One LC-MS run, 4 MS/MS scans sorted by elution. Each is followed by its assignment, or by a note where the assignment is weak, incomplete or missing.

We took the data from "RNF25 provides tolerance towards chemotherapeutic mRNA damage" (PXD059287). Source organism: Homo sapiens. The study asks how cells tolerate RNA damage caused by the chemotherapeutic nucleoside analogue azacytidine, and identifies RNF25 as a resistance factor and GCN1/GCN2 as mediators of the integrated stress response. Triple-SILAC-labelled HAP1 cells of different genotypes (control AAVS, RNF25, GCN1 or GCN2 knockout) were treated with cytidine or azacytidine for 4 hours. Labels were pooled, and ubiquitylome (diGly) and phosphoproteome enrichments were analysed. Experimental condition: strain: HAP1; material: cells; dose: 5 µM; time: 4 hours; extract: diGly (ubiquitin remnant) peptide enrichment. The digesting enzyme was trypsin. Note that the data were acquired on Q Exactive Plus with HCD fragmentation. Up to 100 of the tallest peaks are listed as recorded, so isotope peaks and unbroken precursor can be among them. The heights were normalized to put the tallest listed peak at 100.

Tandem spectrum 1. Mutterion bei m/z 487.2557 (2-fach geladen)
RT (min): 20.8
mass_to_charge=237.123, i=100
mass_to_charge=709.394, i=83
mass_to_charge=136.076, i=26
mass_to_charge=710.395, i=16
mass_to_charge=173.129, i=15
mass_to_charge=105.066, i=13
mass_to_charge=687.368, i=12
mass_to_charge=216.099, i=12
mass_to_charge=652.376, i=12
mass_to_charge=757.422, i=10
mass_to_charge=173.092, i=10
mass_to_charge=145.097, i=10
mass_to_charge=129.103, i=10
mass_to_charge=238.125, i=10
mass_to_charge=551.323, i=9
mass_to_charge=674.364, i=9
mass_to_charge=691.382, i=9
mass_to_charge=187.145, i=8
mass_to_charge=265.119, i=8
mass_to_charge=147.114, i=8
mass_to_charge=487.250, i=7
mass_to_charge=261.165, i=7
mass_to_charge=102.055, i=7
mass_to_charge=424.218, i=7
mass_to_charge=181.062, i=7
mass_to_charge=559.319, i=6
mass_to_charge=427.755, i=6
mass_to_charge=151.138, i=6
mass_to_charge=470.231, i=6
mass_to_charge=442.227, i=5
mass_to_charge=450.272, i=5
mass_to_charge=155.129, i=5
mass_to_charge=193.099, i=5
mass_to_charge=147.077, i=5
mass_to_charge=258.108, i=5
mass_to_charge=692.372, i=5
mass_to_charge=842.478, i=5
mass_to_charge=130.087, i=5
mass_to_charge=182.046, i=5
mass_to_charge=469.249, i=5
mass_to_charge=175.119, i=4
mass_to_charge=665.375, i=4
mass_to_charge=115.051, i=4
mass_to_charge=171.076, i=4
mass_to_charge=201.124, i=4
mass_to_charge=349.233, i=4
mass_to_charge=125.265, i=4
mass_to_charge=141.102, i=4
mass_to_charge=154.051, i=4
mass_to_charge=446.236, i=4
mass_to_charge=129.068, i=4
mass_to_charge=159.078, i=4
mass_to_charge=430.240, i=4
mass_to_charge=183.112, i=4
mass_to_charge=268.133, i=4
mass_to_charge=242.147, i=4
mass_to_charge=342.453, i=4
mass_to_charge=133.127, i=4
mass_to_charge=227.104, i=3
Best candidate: TYGTTTAPR[Label:13C(6)] (very strong, 99%)
Bonds covered: 5 of 8
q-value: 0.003
Residues whose order the peaks leave open: T1-Y2, A7-R9
Peak identities:
* 136.076 = Y immonium
* 145.097 = internal TA-CO
* 159.078 = internal GT
* 173.092 = internal TA
* 237.123 = a(2)
* 238.125 = a(2) isotope
* 261.165 = y(2)-NH3
* 265.119 = b(2)
* 349.233 = y(3)
* 450.272 = y(4)
* 551.323 = y(5)
* 652.376 = y(6)
* 691.382 = y(7)-H2O
* 692.372 = y(7)-NH3
* 709.394 = y(7)
* 710.395 = y(7) isotope

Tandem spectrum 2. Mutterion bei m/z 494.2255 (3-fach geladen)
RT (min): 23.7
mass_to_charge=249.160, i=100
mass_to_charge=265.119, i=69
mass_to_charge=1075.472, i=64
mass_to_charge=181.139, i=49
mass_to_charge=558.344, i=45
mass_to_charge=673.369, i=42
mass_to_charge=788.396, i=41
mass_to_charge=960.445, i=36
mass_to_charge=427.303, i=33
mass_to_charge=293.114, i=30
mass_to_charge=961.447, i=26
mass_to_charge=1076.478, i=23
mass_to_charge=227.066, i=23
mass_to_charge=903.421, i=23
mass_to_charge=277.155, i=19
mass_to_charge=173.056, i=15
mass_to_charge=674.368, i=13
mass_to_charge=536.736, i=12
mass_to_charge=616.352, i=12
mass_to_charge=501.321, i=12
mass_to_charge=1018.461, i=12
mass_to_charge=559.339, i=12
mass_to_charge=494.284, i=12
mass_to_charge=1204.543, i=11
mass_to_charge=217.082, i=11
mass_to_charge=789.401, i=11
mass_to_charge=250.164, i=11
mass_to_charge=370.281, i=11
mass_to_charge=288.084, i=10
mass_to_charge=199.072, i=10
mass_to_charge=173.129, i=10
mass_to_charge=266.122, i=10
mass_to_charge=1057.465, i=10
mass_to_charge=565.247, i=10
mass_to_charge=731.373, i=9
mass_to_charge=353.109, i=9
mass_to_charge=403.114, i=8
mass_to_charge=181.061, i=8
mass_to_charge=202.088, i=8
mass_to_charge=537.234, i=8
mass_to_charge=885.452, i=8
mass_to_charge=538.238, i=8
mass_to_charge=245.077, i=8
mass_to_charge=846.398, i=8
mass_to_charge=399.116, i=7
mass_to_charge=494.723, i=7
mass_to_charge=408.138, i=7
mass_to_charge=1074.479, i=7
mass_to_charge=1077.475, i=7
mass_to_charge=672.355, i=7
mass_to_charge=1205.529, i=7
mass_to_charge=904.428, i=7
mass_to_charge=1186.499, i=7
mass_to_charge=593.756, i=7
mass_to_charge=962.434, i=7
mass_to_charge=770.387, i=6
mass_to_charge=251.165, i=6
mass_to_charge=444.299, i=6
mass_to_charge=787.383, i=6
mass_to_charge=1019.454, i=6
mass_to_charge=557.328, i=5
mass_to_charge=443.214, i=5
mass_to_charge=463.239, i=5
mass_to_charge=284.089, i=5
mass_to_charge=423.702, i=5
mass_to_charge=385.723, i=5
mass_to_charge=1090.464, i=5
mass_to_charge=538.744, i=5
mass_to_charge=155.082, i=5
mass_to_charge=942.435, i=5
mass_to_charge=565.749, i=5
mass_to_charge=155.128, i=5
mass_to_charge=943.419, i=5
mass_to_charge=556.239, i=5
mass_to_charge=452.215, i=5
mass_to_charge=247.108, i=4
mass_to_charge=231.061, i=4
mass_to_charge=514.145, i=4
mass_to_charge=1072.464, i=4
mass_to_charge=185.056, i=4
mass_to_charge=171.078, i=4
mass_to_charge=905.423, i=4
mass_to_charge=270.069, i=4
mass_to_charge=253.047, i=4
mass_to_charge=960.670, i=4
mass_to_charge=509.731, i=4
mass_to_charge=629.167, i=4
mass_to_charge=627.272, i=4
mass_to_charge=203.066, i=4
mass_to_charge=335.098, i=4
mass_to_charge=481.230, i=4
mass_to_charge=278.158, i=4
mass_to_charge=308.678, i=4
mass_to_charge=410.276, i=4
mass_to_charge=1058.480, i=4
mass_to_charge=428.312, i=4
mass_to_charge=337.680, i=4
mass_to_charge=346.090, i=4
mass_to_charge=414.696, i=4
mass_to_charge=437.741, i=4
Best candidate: no confident match

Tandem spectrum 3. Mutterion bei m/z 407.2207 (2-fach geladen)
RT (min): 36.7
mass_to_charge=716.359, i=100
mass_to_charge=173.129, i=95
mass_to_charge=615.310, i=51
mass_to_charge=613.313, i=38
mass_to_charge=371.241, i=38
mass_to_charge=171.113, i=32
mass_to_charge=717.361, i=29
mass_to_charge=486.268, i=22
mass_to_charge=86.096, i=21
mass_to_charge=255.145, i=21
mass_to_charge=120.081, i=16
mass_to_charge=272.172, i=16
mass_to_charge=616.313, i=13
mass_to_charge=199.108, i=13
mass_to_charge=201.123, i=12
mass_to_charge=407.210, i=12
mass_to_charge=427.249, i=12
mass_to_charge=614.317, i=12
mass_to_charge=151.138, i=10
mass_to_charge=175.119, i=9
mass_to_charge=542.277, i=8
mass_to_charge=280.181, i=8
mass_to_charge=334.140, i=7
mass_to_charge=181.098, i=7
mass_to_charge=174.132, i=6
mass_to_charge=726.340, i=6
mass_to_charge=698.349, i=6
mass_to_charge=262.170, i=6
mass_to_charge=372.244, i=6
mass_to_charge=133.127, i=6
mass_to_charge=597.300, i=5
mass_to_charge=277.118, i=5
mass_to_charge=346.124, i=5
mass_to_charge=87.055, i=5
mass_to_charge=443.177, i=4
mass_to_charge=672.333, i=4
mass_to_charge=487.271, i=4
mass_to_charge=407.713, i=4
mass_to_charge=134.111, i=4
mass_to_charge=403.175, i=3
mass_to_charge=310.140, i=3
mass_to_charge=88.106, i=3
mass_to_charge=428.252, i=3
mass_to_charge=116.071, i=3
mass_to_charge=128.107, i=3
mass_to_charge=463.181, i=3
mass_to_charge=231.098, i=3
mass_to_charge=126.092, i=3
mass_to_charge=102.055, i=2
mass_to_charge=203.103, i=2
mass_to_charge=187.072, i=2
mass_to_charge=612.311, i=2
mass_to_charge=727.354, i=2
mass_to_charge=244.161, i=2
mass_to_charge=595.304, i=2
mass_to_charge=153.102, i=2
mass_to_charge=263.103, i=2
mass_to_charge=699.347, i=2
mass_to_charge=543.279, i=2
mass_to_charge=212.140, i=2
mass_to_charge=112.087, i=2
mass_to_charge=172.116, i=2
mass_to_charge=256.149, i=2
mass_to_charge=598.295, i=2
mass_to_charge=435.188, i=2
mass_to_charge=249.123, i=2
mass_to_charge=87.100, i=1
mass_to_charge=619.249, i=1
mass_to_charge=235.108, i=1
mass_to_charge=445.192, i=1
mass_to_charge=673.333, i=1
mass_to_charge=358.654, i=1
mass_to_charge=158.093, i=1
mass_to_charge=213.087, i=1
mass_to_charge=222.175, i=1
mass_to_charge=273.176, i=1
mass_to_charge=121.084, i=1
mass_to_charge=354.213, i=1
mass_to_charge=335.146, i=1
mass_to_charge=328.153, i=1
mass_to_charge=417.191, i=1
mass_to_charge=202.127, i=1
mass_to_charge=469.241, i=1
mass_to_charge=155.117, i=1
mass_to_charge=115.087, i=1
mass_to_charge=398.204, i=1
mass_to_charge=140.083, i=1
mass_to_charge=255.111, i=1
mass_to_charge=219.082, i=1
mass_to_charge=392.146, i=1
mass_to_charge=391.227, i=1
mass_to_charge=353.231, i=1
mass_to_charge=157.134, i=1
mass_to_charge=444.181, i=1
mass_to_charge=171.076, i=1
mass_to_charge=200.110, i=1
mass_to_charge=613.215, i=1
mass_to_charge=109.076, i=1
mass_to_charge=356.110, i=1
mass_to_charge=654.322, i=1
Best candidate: SLADFEK[Label:2H(4)] (very strong, 99%)
Bonds covered: 5 of 6
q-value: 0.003
Residues whose order the peaks leave open: S1-L2
Peak identities:
* 86.096 = L/I immonium
* 87.100 = L/I immonium isotope
* 102.055 = E immonium
* 120.081 = F immonium
* 121.084 = F immonium isotope
* 133.127 = y(1)-H2O
* 134.111 = y(1)-NH3
* 151.138 = y(1)
* 173.129 = a(2)
* 174.132 = a(2) isotope
* 201.123 = b(2)
* 202.127 = b(2) isotope
* 262.170 = y(2)-H2O
* 280.181 = y(2)
* 334.140 = internal ADF
* 335.146 = internal ADF isotope
* 392.146 = internal DFE
* 427.249 = y(3)
* 428.252 = y(3) isotope
* 463.181 = internal ADFE
* 542.277 = y(4)
* 543.279 = y(4) isotope
* 595.304 = y(5)-H2O
* 613.313 = y(5)
* 614.317 = y(5) isotope

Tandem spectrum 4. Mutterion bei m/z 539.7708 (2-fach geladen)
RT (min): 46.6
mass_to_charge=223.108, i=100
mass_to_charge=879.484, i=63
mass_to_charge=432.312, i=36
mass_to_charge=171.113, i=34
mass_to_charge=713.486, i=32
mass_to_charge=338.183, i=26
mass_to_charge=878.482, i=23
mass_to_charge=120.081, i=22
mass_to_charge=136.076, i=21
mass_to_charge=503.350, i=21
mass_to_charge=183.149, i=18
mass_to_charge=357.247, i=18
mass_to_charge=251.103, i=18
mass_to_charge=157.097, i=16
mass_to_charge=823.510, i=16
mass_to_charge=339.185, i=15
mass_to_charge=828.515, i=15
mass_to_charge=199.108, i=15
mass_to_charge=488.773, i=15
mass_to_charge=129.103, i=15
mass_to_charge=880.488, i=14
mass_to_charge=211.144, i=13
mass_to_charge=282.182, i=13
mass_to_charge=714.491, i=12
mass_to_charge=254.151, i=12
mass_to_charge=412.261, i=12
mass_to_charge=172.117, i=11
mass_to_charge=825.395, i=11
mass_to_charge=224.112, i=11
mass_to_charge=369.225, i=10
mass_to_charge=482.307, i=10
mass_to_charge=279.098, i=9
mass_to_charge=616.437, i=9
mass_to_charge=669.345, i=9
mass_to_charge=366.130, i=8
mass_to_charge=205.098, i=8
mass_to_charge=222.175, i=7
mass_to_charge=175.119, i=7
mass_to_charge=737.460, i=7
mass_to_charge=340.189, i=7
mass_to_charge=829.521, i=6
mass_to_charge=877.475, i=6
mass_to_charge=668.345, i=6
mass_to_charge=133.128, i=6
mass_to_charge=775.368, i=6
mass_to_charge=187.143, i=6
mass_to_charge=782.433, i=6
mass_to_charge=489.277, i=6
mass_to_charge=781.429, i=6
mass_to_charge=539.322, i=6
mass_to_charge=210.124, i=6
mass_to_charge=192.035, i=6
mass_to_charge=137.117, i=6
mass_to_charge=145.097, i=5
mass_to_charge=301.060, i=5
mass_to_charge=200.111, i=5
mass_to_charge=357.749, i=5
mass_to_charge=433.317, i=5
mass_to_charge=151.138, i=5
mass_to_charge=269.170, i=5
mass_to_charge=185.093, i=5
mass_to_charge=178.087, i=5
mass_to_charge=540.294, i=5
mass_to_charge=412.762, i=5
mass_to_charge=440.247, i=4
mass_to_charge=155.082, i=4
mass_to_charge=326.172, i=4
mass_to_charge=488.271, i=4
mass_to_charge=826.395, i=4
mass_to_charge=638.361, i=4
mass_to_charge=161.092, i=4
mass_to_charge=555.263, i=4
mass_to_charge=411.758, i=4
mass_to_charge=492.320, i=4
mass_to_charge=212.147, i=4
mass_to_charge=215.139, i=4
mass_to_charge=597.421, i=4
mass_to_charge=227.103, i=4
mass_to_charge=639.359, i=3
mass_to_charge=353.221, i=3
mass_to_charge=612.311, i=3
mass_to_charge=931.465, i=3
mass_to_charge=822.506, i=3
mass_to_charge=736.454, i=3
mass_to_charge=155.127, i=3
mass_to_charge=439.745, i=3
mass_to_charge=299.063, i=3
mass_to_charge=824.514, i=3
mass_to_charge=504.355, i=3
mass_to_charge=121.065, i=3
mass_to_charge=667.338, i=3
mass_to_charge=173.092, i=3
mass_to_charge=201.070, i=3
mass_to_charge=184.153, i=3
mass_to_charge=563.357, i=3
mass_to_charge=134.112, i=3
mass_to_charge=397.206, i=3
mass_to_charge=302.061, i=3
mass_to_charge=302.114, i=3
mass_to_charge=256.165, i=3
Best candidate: FGVYDIDNK[Label:13C(6)15N(2)] (strong, 90%)
Bonds covered: 6 of 8
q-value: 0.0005
Residues whose order the peaks leave open: D5-D7
Peak identities:
* 120.081 = F immonium
* 136.076 = Y immonium
* 137.117 = y(1)-H2O
* 155.127 = y(1)
* 205.098 = b(2)
* 269.170 = y(2)
* 612.311 = y(5)
* 775.368 = y(6)
* 931.465 = y(8)